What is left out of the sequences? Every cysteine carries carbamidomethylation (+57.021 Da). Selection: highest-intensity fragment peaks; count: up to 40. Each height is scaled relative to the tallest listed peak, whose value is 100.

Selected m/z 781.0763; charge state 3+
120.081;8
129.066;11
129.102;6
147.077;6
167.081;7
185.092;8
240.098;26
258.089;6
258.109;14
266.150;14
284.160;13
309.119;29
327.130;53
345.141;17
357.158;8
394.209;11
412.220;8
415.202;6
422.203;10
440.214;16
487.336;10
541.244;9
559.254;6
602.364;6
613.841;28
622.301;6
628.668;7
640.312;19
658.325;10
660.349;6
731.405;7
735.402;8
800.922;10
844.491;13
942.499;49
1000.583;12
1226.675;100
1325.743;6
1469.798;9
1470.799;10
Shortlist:
- EQSLPSVMGSVPEGVLEDIKAR [0.99]
Modified residues: none; Monoisotopic mass: 2340.1995 Da; Intensity explained: 73%; Cleavages seen: 12 of 21; Source protein: Actin-related protein 10 (ACTR10, Q9NZ32); Protein's organism: Homo sapiens; Observed mass: 2340.207 Da; Residues whose order the peaks leave open: E1-Q2, P5-V7, G9-S10, P12-E13, G14-V15, I19-R22
Assignments:
487.336 y4+
602.364 y5+
731.405 y6+
844.491 y7+
1000.583 y9+
1226.675 y11+
613.841 y11++
1325.743 y12+
1469.798 y14+
735.402 y14++
800.922 y15++
942.499 y18++
258.109 b2+
345.141 b3+
240.098 b2-H2O+
327.130 b3-H2O+
440.214 b4-H2O+
167.081 PS-H2O internal
185.092 PS internal
266.150 PSV-H2O internal
284.160 PSV internal
415.202 PSVM internal
559.254 PSVMGS internal
1470.799 y14+ iso1

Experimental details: The sample was sourced from Homo sapiens. Sample conditions: extract: whole proteome; method: triplex SILAC (light/medium/heavy), basic reversed-phase fractionation, Q Exactive; silac mix: light DMSO, medium lenalidomide 1 uM, heavy lenalidomide 10 uM; fraction: 09. Protease: trypsin. Peptide fragmentation: HCD.